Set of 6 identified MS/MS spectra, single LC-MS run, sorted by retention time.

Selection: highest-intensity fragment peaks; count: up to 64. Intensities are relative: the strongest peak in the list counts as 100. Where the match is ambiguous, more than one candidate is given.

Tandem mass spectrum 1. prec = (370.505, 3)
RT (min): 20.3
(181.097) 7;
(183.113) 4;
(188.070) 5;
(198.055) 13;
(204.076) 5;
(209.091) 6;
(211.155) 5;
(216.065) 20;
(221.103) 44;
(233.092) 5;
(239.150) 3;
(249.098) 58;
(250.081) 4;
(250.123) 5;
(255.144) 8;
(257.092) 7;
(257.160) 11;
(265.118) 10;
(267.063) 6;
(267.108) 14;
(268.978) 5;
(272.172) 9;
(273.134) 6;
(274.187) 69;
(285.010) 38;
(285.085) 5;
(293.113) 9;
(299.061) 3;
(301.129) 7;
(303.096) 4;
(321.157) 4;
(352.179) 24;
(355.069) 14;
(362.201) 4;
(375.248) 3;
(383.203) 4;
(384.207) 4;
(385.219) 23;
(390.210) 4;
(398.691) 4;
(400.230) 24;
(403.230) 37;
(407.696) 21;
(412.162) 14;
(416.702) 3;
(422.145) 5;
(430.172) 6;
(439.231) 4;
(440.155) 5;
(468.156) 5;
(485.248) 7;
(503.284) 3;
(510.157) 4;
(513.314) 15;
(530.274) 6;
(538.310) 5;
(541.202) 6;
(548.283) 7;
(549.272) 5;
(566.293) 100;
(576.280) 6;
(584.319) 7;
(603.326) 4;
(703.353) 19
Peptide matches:
* NYEHYEVR	99%
Bond coverage: 5 of 7
Protein's organism: Leishmania mexicana
Order not fixed by the main ion series: N1-Y2, V7-R8
Fragment assignments:
(181.097) 7 <n/a>;
(183.113) 4 <n/a>;
(188.070) 5 <n/a>;
(198.055) 13 <n/a>;
(204.076) 5 <n/a>;
(209.091) 6 <n/a>;
(211.155) 5 <n/a>;
(216.065) 20 <n/a>;
(221.103) 44 <n/a>;
(233.092) 5 <n/a>;
(239.150) 3 <n/a>;
(249.098) 58 <int EH-H2O>;
(250.081) 4 <n/a>;
(250.123) 5 <n/a>;
(255.144) 8 <n/a>;
(257.092) 7 <n/a>;
(257.160) 11 <y2-NH3>;
(265.118) 10 <int YE-CO>;
(267.063) 6 <n/a>;
(267.108) 14 <int EH>;
(268.978) 5 <n/a>;
(272.172) 9 <n/a>;
(273.134) 6 <int HY-CO>;
(274.187) 69 <y2>;
(285.010) 38 <n/a>;
(285.085) 5 <n/a>;
(293.113) 9 <int YE>;
(299.061) 3 <n/a>;
(301.129) 7 <int HY>;
(303.096) 4 <n/a>;
(321.157) 4 <n/a>;
(352.179) 24 <y5^2+>;
(355.069) 14 <n/a>;
(362.201) 4 <n/a>;
(375.248) 3 <n/a>;
(383.203) 4 <n/a>;
(384.207) 4 <n/a>;
(385.219) 23 <y3-H2O>;
(390.210) 4 <n/a>;
(398.691) 4 <n/a>;
(400.230) 24 <n/a>;
(403.230) 37 <y3>;
(407.696) 21 <y6-H2O^2+>;
(412.162) 14 <int YEH-H2O>;
(416.702) 3 <y6^2+>;
(422.145) 5 <n/a>;
(430.172) 6 <int YEH>;
(439.231) 4 <n/a>;
(440.155) 5 <n/a>;
(468.156) 5 <n/a>;
(485.248) 7 <n/a>;
(503.284) 3 <n/a>;
(510.157) 4 <n/a>;
(513.314) 15 <n/a>;
(530.274) 6 <n/a>;
(538.310) 5 <n/a>;
(541.202) 6 <n/a>;
(548.283) 7 <y4-H2O>;
(549.272) 5 <y4-NH3>;
(566.293) 100 <y4>;
(576.280) 6 <n/a>;
(584.319) 7 <n/a>;
(603.326) 4 <n/a>;
(703.353) 19 <y5>

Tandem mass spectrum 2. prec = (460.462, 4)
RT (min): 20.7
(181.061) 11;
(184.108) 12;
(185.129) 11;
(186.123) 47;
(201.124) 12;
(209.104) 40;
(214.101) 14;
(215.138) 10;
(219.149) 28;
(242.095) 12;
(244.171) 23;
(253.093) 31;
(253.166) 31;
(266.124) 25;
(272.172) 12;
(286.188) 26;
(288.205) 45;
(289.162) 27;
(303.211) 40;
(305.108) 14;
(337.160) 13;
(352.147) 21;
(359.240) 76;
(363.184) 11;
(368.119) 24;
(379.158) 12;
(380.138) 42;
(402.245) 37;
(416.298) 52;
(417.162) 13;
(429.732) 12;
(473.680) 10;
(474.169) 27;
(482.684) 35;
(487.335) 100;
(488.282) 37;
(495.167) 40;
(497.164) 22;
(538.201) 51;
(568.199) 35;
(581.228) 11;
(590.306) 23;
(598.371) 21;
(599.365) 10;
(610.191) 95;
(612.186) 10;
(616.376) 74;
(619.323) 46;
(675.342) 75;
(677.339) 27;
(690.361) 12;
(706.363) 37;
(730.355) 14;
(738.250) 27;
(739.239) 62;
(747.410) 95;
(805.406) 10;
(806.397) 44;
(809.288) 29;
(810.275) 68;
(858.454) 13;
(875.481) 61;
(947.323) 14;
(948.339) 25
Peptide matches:
* QMHDDEAHQMEALRK	90%
Bond coverage: 6 of 14
Protein's organism: Leishmania mexicana
Order not fixed by the main ion series: Q1-H8, R14-K15
Fragment assignments:
(181.061) 11 <n/a>;
(184.108) 12 <n/a>;
(185.129) 11 <int AL>;
(186.123) 47 <n/a>;
(201.124) 12 <n/a>;
(209.104) 40 <int AH>;
(214.101) 14 <n/a>;
(215.138) 10 <n/a>;
(219.149) 28 <n/a>;
(242.095) 12 <b2-H2O>;
(244.171) 23 <y4^2+>;
(253.093) 31 <int HD>;
(253.166) 31 <n/a>;
(266.124) 25 <int HQ>;
(272.172) 12 <n/a>;
(286.188) 26 <y2-NH3>;
(288.205) 45 <n/a>;
(289.162) 27 <n/a>;
(303.211) 40 <y2>;
(305.108) 14 <b5-H2O^2+>;
(337.160) 13 <int AHQ>;
(352.147) 21 <n/a>;
(359.240) 76 <n/a>;
(363.184) 11 <n/a>;
(368.119) 24 <int HDD>;
(379.158) 12 <b3-H2O>;
(380.138) 42 <b3-NH3>;
(402.245) 37 <n/a>;
(416.298) 52 <y3>;
(417.162) 13 <n/a>;
(429.732) 12 <y7-NH3^2+>;
(473.680) 10 <b8-H2O^2+>;
(474.169) 27 <b8-NH3^2+>;
(482.684) 35 <b8^2+>;
(487.335) 100 <y4>;
(488.282) 37 <n/a>;
(495.167) 40 <b4-NH3>;
(497.164) 22 <int HDDE>;
(538.201) 51 <b9-NH3^2+>;
(568.199) 35 <n/a>;
(581.228) 11 <n/a>;
(590.306) 23 <n/a>;
(598.371) 21 <y5-H2O>;
(599.365) 10 <n/a>;
(610.191) 95 <b5-NH3>;
(612.186) 10 <n/a>;
(616.376) 74 <y5>;
(619.323) 46 <n/a>;
(675.342) 75 <n/a>;
(677.339) 27 <n/a>;
(690.361) 12 <n/a>;
(706.363) 37 <n/a>;
(730.355) 14 <n/a>;
(738.250) 27 <b6-H2O>;
(739.239) 62 <b6-NH3>;
(747.410) 95 <y6>;
(805.406) 10 <n/a>;
(806.397) 44 <n/a>;
(809.288) 29 <b7-H2O>;
(810.275) 68 <b7-NH3>;
(858.454) 13 <y7-NH3>;
(875.481) 61 <y7>;
(947.323) 14 <b8-NH3>;
(948.339) 25 <n/a>

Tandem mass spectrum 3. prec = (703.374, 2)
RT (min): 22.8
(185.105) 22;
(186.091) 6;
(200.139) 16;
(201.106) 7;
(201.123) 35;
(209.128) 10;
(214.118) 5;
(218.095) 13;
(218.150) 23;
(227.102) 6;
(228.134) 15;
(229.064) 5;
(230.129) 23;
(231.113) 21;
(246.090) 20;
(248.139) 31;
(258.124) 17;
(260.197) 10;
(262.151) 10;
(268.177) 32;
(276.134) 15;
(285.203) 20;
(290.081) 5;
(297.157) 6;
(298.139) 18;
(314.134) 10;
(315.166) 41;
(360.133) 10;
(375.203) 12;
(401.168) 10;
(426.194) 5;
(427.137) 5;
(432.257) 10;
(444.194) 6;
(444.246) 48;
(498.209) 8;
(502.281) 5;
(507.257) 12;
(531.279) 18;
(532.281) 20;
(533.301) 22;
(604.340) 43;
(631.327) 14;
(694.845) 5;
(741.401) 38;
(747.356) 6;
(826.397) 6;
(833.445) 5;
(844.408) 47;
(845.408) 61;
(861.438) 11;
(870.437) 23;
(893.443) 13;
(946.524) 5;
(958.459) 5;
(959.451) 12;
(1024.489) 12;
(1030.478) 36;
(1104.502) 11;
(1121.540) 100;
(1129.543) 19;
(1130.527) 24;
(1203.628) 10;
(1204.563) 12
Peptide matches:
* KRPMANYLQER	90%
Bond coverage: 4 of 10
Protein's organism: Leishmania mexicana
Order not fixed by the main ion series: K1-R2, A5-Y7, L8-R11
Fragment assignments:
(185.105) 22 <n/a>;
(186.091) 6 <n/a>;
(200.139) 16 <n/a>;
(201.106) 7 <n/a>;
(201.123) 35 <n/a>;
(209.128) 10 <n/a>;
(214.118) 5 <n/a>;
(218.095) 13 <n/a>;
(218.150) 23 <n/a>;
(227.102) 6 <n/a>;
(228.134) 15 <n/a>;
(229.064) 5 <n/a>;
(230.129) 23 <n/a>;
(231.113) 21 <n/a>;
(246.090) 20 <n/a>;
(248.139) 31 <n/a>;
(258.124) 17 <n/a>;
(260.197) 10 <n/a>;
(262.151) 10 <n/a>;
(268.177) 32 <b2-NH3>;
(276.134) 15 <n/a>;
(285.203) 20 <b2>;
(290.081) 5 <n/a>;
(297.157) 6 <n/a>;
(298.139) 18 <n/a>;
(314.134) 10 <n/a>;
(315.166) 41 <n/a>;
(360.133) 10 <n/a>;
(375.203) 12 <n/a>;
(401.168) 10 <n/a>;
(426.194) 5 <n/a>;
(427.137) 5 <n/a>;
(432.257) 10 <n/a>;
(444.194) 6 <n/a>;
(444.246) 48 <n/a>;
(498.209) 8 <n/a>;
(502.281) 5 <n/a>;
(507.257) 12 <n/a>;
(531.279) 18 <n/a>;
(532.281) 20 <n/a>;
(533.301) 22 <n/a>;
(604.340) 43 <n/a>;
(631.327) 14 <n/a>;
(694.845) 5 <n/a>;
(741.401) 38 <n/a>;
(747.356) 6 <n/a>;
(826.397) 6 <n/a>;
(833.445) 5 <a7>;
(844.408) 47 <b7-NH3>;
(845.408) 61 <n/a>;
(861.438) 11 <b7>;
(870.437) 23 <n/a>;
(893.443) 13 <y7>;
(946.524) 5 <n/a>;
(958.459) 5 <n/a>;
(959.451) 12 <n/a>;
(1024.489) 12 <y8>;
(1030.478) 36 <n/a>;
(1104.502) 11 <y9-NH3>;
(1121.540) 100 <y9>;
(1129.543) 19 <n/a>;
(1130.527) 24 <n/a>;
(1203.628) 10 <n/a>;
(1204.563) 12 <n/a>
Likely co-fragmented peptide: TVNMNPSESPEAK, charge 2, m/z 702.33; its peaks: b2 = 201.123 | y2 = 218.150 | b3 = 315.166 | y4 = 444.246 | y5 = 531.279 | y7 = 747.356

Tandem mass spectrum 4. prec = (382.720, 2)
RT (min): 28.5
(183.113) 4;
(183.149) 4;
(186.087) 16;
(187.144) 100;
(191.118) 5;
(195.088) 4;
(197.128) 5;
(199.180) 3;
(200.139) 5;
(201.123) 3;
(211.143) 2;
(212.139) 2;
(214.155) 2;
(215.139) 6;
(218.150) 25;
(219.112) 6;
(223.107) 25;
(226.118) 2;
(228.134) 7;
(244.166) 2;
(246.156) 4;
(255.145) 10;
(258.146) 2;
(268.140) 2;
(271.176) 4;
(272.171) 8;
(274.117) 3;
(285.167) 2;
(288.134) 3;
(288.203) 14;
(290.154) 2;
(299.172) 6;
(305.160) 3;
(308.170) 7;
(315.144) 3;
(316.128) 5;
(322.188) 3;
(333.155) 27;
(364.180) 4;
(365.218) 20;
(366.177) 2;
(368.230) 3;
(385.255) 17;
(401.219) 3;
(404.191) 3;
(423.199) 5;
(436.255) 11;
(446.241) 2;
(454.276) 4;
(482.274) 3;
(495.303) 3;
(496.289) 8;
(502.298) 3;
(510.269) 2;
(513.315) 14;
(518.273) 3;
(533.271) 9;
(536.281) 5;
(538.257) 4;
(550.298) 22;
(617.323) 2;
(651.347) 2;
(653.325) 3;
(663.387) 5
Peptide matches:
* TLNAFAK	99%
Bond coverage: 5 of 6
Order not fixed by the main ion series: A6-K7
Fragment assignments:
(183.113) 4 <n/a>;
(183.149) 4 <n/a>;
(186.087) 16 <int NA>;
(187.144) 100 <a2>;
(191.118) 5 <int AF-CO>;
(195.088) 4 <n/a>;
(197.128) 5 <b2-H2O>;
(199.180) 3 <n/a>;
(200.139) 5 <y2-H2O>;
(201.123) 3 <y2-NH3>;
(211.143) 2 <n/a>;
(212.139) 2 <n/a>;
(214.155) 2 <n/a>;
(215.139) 6 <b2>;
(218.150) 25 <y2>;
(219.112) 6 <int AF>;
(223.107) 25 <n/a>;
(226.118) 2 <n/a>;
(228.134) 7 <int LN>;
(244.166) 2 <n/a>;
(246.156) 4 <n/a>;
(255.145) 10 <n/a>;
(258.146) 2 <n/a>;
(268.140) 2 <n/a>;
(271.176) 4 <n/a>;
(272.171) 8 <n/a>;
(274.117) 3 <n/a>;
(285.167) 2 <n/a>;
(288.134) 3 <n/a>;
(288.203) 14 <n/a>;
(290.154) 2 <n/a>;
(299.172) 6 <int LNA>;
(305.160) 3 <n/a>;
(308.170) 7 <n/a>;
(315.144) 3 <n/a>;
(316.128) 5 <n/a>;
(322.188) 3 <n/a>;
(333.155) 27 <int NAF>;
(364.180) 4 <n/a>;
(365.218) 20 <y3>;
(366.177) 2 <n/a>;
(368.230) 3 <n/a>;
(385.255) 17 <n/a>;
(401.219) 3 <n/a>;
(404.191) 3 <int NAFA>;
(423.199) 5 <n/a>;
(436.255) 11 <y4>;
(446.241) 2 <int LNAF>;
(454.276) 4 <n/a>;
(482.274) 3 <n/a>;
(495.303) 3 <n/a>;
(496.289) 8 <n/a>;
(502.298) 3 <n/a>;
(510.269) 2 <n/a>;
(513.315) 14 <n/a>;
(518.273) 3 <n/a>;
(533.271) 9 <y5-NH3>;
(536.281) 5 <n/a>;
(538.257) 4 <n/a>;
(550.298) 22 <y5>;
(617.323) 2 <n/a>;
(651.347) 2 <n/a>;
(653.325) 3 <n/a>;
(663.387) 5 <y6>

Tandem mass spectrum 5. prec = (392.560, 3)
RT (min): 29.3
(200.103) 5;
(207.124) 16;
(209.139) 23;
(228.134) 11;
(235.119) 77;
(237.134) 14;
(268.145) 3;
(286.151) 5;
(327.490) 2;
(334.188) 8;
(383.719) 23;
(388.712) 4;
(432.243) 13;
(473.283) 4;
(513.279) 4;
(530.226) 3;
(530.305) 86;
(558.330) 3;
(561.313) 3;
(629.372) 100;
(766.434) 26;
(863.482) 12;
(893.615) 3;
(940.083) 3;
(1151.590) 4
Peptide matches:
* GAALPHVGAVQR	99%
Bond coverage: 6 of 11
Protein's organism: Leishmania mexicana
Order not fixed by the main ion series: G1-A3, A9-R12
Fragment assignments:
(200.103) 5 <b3>;
(207.124) 16 <int PH-CO>;
(209.139) 23 <int HV-CO>;
(228.134) 11 <int VQ>;
(235.119) 77 <int PH>;
(237.134) 14 <int HV>;
(268.145) 3 <n/a>;
(286.151) 5 <y2-NH3>;
(327.490) 2 <n/a>;
(334.188) 8 <int PHV>;
(383.719) 23 <y7^2+>;
(388.712) 4 <n/a>;
(432.243) 13 <y8^2+>;
(473.283) 4 <y4>;
(513.279) 4 <y5-NH3>;
(530.226) 3 <n/a>;
(530.305) 86 <y5>;
(558.330) 3 <n/a>;
(561.313) 3 <int PHVGAV>;
(629.372) 100 <y6>;
(766.434) 26 <y7>;
(863.482) 12 <y8>;
(893.615) 3 <n/a>;
(940.083) 3 <n/a>;
(1151.590) 4 <n/a>

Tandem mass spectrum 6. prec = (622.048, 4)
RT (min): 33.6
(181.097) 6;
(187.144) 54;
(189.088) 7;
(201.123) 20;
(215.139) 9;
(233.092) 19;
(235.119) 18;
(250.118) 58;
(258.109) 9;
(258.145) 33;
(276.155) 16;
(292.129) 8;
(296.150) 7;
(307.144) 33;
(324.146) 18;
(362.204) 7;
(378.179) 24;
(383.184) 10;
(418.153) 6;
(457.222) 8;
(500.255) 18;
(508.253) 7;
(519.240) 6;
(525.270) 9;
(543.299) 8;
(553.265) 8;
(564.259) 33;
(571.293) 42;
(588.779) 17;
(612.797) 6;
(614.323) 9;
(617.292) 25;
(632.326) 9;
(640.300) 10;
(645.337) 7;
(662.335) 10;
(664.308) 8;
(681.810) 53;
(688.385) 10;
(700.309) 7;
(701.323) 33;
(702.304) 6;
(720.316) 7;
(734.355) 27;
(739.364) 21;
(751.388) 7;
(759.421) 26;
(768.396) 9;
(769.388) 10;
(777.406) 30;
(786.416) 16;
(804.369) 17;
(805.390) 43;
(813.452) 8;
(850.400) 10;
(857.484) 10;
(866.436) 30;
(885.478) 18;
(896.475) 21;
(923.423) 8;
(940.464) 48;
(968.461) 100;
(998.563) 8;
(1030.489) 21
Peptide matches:
* NYGSRPEHTVTSSTGPLHWAC(cam)K	90%
Bond coverage: 6 of 21
Order not fixed by the main ion series: N1-E7, H8-T14, G15-L17, C21-K22
Fragment assignments:
(181.097) 6 <n/a>;
(187.144) 54 <n/a>;
(189.088) 7 <n/a>;
(201.123) 20 <n/a>;
(215.139) 9 <n/a>;
(233.092) 19 <n/a>;
(235.119) 18 <n/a>;
(250.118) 58 <a2>;
(258.109) 9 <n/a>;
(258.145) 33 <n/a>;
(276.155) 16 <n/a>;
(292.129) 8 <n/a>;
(296.150) 7 <n/a>;
(307.144) 33 <y2>;
(324.146) 18 <n/a>;
(362.204) 7 <n/a>;
(378.179) 24 <y3>;
(383.184) 10 <n/a>;
(418.153) 6 <int WAC(cam)>;
(457.222) 8 <n/a>;
(500.255) 18 <n/a>;
(508.253) 7 <n/a>;
(519.240) 6 <n/a>;
(525.270) 9 <n/a>;
(543.299) 8 <n/a>;
(553.265) 8 <n/a>;
(564.259) 33 <y4>;
(571.293) 42 <n/a>;
(588.779) 17 <n/a>;
(612.797) 6 <b11-H2O^2+>;
(614.323) 9 <n/a>;
(617.292) 25 <n/a>;
(632.326) 9 <n/a>;
(640.300) 10 <n/a>;
(645.337) 7 <n/a>;
(662.335) 10 <n/a>;
(664.308) 8 <y12-NH3^2+>;
(681.810) 53 <n/a>;
(688.385) 10 <n/a>;
(700.309) 7 <b13-NH3^2+>;
(701.323) 33 <y5>;
(702.304) 6 <n/a>;
(720.316) 7 <n/a>;
(734.355) 27 <n/a>;
(739.364) 21 <n/a>;
(751.388) 7 <n/a>;
(759.421) 26 <n/a>;
(768.396) 9 <n/a>;
(769.388) 10 <n/a>;
(777.406) 30 <n/a>;
(786.416) 16 <n/a>;
(804.369) 17 <b7>;
(805.390) 43 <n/a>;
(813.452) 8 <n/a>;
(850.400) 10 <n/a>;
(857.484) 10 <n/a>;
(866.436) 30 <n/a>;
(885.478) 18 <n/a>;
(896.475) 21 <n/a>;
(923.423) 8 <b8-H2O>;
(940.464) 48 <n/a>;
(968.461) 100 <y8>;
(998.563) 8 <n/a>;
(1030.489) 21 <n/a>

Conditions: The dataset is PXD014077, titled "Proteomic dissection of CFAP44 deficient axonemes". Origin (species): Leishmania mexicana MHOM/GT/2001/U1103. Peptides were produced with trypsin as the protease. The instrument was Q Exactive, and the fragmentation method was HCD.